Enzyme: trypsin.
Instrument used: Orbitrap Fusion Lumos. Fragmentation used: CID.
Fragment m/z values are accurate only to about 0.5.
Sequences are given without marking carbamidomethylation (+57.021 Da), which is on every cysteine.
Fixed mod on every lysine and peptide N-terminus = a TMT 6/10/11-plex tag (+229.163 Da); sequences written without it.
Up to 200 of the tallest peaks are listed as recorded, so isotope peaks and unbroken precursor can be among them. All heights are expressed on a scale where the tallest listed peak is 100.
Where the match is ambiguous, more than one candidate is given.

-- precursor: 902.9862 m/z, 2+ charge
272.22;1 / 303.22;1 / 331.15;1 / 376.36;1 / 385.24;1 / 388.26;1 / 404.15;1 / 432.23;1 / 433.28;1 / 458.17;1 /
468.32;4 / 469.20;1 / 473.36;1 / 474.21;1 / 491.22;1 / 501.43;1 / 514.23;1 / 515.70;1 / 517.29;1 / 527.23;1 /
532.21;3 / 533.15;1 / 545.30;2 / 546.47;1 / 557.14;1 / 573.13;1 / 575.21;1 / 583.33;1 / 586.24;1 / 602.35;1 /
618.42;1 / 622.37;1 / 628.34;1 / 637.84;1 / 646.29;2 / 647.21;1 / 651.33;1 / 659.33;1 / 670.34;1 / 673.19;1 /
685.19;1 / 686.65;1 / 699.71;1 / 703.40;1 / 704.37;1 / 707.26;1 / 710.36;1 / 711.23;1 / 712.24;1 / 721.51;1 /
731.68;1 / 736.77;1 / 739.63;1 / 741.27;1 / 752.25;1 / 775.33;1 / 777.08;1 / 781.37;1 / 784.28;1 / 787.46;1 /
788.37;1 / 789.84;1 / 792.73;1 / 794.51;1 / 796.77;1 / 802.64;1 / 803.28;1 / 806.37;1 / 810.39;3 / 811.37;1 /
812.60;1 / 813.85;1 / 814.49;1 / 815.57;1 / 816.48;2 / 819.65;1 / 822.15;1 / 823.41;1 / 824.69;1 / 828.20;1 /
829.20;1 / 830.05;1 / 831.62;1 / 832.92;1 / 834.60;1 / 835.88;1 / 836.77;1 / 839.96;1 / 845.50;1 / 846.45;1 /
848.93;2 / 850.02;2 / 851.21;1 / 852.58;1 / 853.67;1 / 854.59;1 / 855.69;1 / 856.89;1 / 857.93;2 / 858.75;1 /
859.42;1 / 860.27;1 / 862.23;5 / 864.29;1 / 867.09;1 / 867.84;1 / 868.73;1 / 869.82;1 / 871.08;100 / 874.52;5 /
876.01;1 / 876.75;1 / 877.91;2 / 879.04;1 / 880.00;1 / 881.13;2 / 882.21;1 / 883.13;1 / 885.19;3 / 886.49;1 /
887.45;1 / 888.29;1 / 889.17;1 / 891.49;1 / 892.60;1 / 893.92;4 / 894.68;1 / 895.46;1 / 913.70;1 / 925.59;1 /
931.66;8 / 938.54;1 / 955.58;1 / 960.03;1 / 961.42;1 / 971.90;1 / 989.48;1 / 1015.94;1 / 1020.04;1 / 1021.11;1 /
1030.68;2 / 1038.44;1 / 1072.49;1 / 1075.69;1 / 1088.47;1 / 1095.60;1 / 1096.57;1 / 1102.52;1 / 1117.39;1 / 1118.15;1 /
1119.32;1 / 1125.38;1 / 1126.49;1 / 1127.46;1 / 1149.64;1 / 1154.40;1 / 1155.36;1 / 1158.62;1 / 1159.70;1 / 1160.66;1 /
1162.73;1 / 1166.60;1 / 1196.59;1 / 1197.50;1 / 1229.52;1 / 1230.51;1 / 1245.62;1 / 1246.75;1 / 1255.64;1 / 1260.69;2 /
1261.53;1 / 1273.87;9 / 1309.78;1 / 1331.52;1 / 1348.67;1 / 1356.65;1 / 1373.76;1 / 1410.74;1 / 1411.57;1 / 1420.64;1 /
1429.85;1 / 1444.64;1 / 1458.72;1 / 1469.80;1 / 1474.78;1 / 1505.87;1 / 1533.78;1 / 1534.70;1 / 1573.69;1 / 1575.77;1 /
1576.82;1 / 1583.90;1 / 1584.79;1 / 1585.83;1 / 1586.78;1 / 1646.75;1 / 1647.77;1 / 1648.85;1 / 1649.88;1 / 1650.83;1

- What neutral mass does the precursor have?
  (m/z − 1.00728) × 2 = 1803.958 Da.

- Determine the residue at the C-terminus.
  Arginine, symbol R.

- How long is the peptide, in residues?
  Peptide length = 14 residues.

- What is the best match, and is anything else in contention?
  {"TTLTGLDVQDM[+15.9949]LPR": "99%"}

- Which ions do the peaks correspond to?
  532.21,y4
533.15,y4 isotope
545.30,b3
546.47,b3 isotope
874.52,y7
893.92,precursor-18^2
931.66,b7
1273.87,b10